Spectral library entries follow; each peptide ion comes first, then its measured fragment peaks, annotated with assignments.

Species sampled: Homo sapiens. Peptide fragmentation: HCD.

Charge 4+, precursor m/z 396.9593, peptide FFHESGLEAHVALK
1) 102.055: 0.092 <E immonium>
2) 103.055: 0.061
3) 110.072: 0.297 <H immonium>
4) 120.081: 1.000 <F immonium>
5) 129.102: 0.136 <y1-18>
6) 130.087: 0.119 <y1-17>
7) 136.076: 0.016
8) 143.118: 0.045 <internal GL-28>
9) 147.113: 0.136 <y1>
10) 166.061: 0.040
11) 170.060: 0.017
12) 171.113: 0.028 <internal GL>
13) 173.129: 0.023
14) 175.119: 0.016
15) 193.772: 0.015
16) 209.104: 0.023 <internal AH>
17) 237.135: 0.016 <internal HV>
18) 257.140: 0.044 <internal FH-28>
19) 260.197: 0.045 <y2>
20) 267.109: 0.019 <internal HE>
21) 268.108: 0.045
22) 272.172: 0.034
23) 284.184: 0.046 <y5^2>
24) 285.135: 0.152 <internal FH>
25) 308.172: 0.027 <internal AHV>
26) 319.703: 0.038 <y6^2>
27) 324.149: 0.043
28) 331.234: 0.066 <y3>
29) 338.147: 0.021 <internal EAH>
30) 375.220: 0.045 <y7-18^2>
31) 380.690: 0.028
32) 384.224: 0.021 <y7^2>
33) 414.175: 0.029 <internal FHE>
34) 416.228: 0.018
35) 430.225: 0.042
36) 430.303: 0.072 <y4>
37) 430.898: 0.085 <y12^3>
38) 431.197: 0.027
39) 432.204: 0.044 <b3>
40) 440.766: 0.017 <y8^2>
41) 458.734: 0.017
42) 469.278: 0.022 <y9^2>
43) 471.743: 0.047
44) 473.918: 0.019
45) 479.921: 0.072 <y13^3>
46) 492.294: 0.017
47) 504.730: 0.041
48) 508.253: 0.025
49) 512.793: 0.031 <y10^2>
50) 516.250: 0.033
51) 554.265: 0.022
52) 558.230: 0.024
53) 567.363: 0.042 <y5>
54) 568.311: 0.035 <y11-18^2>
55) 577.313: 0.016 <y11^2>
56) 578.266: 0.024 <b10^2>
57) 589.783: 0.038
58) 638.400: 0.056 <y6>
59) 671.316: 0.026
60) 705.300: 0.023 <b6>
61) 724.326: 0.017
62) 767.442: 0.050 <y7>
63) 800.357: 0.020
64) 871.396: 0.023
Probability: 99%

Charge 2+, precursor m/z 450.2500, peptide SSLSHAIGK
1) 110.072: 0.054 <H immonium>
2) 120.081: 0.038
3) 129.066: 0.138
4) 129.103: 0.311 <y1-18>
5) 130.087: 0.112 <y1-17>
6) 143.118: 0.085 <internal IG-28>
7) 147.077: 0.274 <a2>
8) 147.113: 0.166 <y1>
9) 171.113: 0.022 <internal IG>
10) 173.129: 0.104 <internal SL-28>
11) 175.072: 0.344 <b2>
12) 175.086: 0.019
13) 175.119: 0.049
14) 186.124: 0.144 <y2-18>
15) 201.124: 0.083 <internal SL>
16) 204.135: 0.487 <y2>
17) 209.103: 0.049 <internal HA>
18) 217.134: 0.020
19) 221.129: 0.046
20) 225.099: 0.055 <internal SH>
21) 242.149: 0.023 <internal AIG>
22) 270.145: 0.310 <b3-18>
23) 288.155: 0.023 <b3>
24) 296.135: 0.116 <internal SHA>
25) 317.219: 0.217 <y3>
26) 357.175: 0.036 <b4-18>
27) 362.027: 0.038
28) 363.026: 0.082
29) 363.220: 0.076 <y7^2>
30) 364.643: 0.037
31) 375.190: 0.044 <b4>
32) 381.226: 0.023
33) 388.256: 0.224 <y4>
34) 406.736: 0.050 <y8^2>
35) 409.220: 0.192 <internal LSHA>
36) 441.246: 0.062 <parent-18^2>
37) 466.242: 0.067
38) 484.158: 0.024
39) 484.252: 0.057 <a5>
40) 494.236: 0.065 <b5-18>
41) 507.305: 0.020
42) 512.246: 0.066 <b5>
43) 520.273: 0.019
44) 522.305: 0.078
45) 525.315: 0.329 <y5>
46) 547.262: 0.019
47) 565.274: 0.068 <b6-18>
48) 583.285: 0.231 <b6>
49) 594.333: 0.047 <y6-18>
50) 609.341: 0.023
51) 612.347: 1.000 <y6>
52) 627.388: 0.086
53) 649.327: 0.039
54) 660.349: 0.019
55) 668.366: 0.023
56) 678.361: 0.076 <b7-18>
57) 696.368: 0.192 <b7>
58) 707.423: 0.019 <y7-18>
59) 725.431: 0.511 <y7>
60) 728.427: 0.023
61) 735.378: 0.039 <b8-18>
62) 753.384: 0.103 <b8>
63) 771.396: 0.024
64) 812.465: 0.053 <y8>
Probability: 99%